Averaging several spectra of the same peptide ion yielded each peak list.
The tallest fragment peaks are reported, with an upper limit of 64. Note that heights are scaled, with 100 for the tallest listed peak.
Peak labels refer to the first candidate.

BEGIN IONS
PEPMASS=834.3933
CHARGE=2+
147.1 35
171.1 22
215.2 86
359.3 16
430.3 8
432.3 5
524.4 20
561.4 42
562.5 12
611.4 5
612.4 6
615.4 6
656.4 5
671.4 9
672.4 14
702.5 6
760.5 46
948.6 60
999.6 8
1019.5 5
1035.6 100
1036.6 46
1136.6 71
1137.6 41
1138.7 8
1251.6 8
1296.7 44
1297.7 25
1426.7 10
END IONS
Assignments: y1 = 147.1 | y3 = 359.3 | y5 = 561.4 | y7 = 760.5 | y9 = 948.6 | y10 = 1035.6 | y11 = 1136.6 | y12 = 1296.7 | y6-H2O = 671.4 | y6-NH3 = 672.4 | b5-H2O = 615.4 | b6-H2O = 702.5 | a2 = 215.2 | y5+i = 562.5 | y10+i = 1036.6 | y11+i = 1137.6 | y12+i = 1297.7
Candidate: ELEC(+57.02)TSTSAQSDVLK (prob. 0.99)
PTMs: carbamidomethylation on C4; Calculated monoisotopic mass: 1666.7720 Da; Residues the ladder does not order: E1-E3, T7-S8, A9-Q10, S11-D12, V13-L14

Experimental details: Organism(s): Zea mays. For these spectra the fragmentation method was HCD. The fragment scans are low resolution (about ±0.5 m/z).